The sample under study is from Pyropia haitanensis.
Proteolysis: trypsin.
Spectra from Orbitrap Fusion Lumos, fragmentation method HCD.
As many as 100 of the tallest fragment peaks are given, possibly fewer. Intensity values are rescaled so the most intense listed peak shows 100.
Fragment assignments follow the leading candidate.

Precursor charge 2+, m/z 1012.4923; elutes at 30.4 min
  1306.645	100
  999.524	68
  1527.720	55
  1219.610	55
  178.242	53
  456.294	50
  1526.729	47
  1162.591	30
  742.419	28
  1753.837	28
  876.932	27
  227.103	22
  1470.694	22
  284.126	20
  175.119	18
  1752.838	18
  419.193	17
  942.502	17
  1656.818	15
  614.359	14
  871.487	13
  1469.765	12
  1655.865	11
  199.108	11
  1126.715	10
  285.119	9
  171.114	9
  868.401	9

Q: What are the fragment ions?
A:
b2 171.114
y1 175.119
internal TP 199.108
internal PE 227.103
internal PEG 284.126
y4 456.294
y6 614.359
y7 742.419
y17-NH3++ 868.401
y9 942.502
y10 999.524
y11 1162.591
y12 1219.610
y13 1306.645
y15 1526.729
y15 M+1 1527.720
y17 1752.838
y17 M+1 1753.837

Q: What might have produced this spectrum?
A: LGTPEGYSGYGAEQGTPALR (0.99)

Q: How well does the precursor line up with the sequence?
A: The calculated m/z is 1012.4896, so the error is +2.6 ppm.

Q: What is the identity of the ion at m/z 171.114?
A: The identity of the m/z 171.114 peak is b2: the first 2 residues (LG), charge 1+.